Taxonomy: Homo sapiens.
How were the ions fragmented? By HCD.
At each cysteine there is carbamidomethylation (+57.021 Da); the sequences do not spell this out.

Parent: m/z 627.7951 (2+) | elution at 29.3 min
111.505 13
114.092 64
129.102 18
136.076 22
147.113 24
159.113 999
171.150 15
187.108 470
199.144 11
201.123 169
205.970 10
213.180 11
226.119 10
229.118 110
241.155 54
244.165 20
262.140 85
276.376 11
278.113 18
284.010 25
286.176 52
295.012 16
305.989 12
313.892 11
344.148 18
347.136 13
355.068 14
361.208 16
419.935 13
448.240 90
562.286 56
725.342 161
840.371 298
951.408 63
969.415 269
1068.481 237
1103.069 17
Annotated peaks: y1 = 147.113 | y2 = 262.140 | y3 = 361.208 | y4 = 448.240 | y5 = 562.286 | y6 = 725.342 | y7 = 840.371 | y8 = 969.415 | y9 = 1068.481 | b2 = 187.108 | b3 = 286.176 | y1-H2O = 129.102 | y8-H2O = 951.408 | a2 = 159.113 | internal VV-CO = 171.150 | internal VV = 199.144 | internal VE-CO = 201.123 | internal VE = 229.118 | internal YN = 278.113 | internal VED = 344.148 | Imm-Y = 136.076
Sequence: SVVEDYNSVDK
Assignment confidence: near certain, 99%
PTMs: none
Formula: C53H83N13O22
Precursor mass error: -1.5 ppm
Cleavages seen: 9 of 10
From protein: Pogo transposable element with ZNF domain (POGZ, Q7Z3K3)
Species: Homo sapiens
Observed mass: 1253.576 Da